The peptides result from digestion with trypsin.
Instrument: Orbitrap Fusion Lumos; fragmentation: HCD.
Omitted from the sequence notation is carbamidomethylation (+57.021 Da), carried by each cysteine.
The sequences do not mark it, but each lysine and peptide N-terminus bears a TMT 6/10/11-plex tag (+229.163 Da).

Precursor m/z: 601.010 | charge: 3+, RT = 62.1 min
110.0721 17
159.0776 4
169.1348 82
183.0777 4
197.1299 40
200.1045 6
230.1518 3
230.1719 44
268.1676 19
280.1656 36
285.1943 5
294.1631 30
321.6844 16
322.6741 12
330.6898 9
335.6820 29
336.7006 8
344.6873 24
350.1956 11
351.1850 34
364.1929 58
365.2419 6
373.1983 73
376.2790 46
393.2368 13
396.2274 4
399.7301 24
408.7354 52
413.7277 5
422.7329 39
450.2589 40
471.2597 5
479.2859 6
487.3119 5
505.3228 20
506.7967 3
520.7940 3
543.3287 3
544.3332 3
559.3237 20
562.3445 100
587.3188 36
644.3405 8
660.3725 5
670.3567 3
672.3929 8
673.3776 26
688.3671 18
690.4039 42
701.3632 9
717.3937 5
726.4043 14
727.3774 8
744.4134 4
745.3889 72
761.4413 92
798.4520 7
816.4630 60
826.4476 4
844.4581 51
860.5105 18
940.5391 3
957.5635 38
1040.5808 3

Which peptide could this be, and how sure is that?
  YGHTGVPVAQGEK, 0.99

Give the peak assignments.
562.3445 = y3, 761.4413 = y5, 169.1348 = internal VP-CO, 373.1983 = b5(2+), 745.3889 = b5, 816.4630 = a6, 364.1929 = b5-H2O(2+), 844.4581 = b6, 376.2790 = y1, 230.1719 = whole tag, 690.4039 = y4, 450.2589 = b2, 197.1299 = internal VP, 422.7329 = b6(2+), 957.5635 = y7, 587.3188 = b3, 294.1631 = b3(2+), 335.6820 = b4-H2O(2+), 673.3776 = y4-NH3, 344.6873 = b4(2+), 505.3228 = y2, 559.3237 = a3, 268.1676 = internal PVA, 688.3671 = b4, 860.5105 = y6, 110.0721 = imm H, 393.2368 = b1, 672.3929 = y4-H2O, 727.3774 = b5-H2O, 336.7006 = y4-H2O(2+), 365.2419 = a1, 479.2859 = y7(2+), 200.1045 = internal AQ, 660.3725 = a4, 471.2597 = b7(2+), 413.7277 = b6-H2O(2+), 717.3937 = a5, 487.3119 = y2-H2O, 159.0776 = internal TG, 396.2274 = internal PVAQ, 826.4476 = b6-H2O, 744.4134 = y5-NH3, 544.3332 = y3-H2O, 520.7940 = b8(2+), 1040.5808 = b8, 940.5391 = y7-NH3, 670.3567 = b4-H2O

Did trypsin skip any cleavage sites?
Count: 0.

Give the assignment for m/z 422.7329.
The peak at m/z 422.7329 belongs to b6(2+), i.e. the first 6 residues (YGHTGV), charge 2+.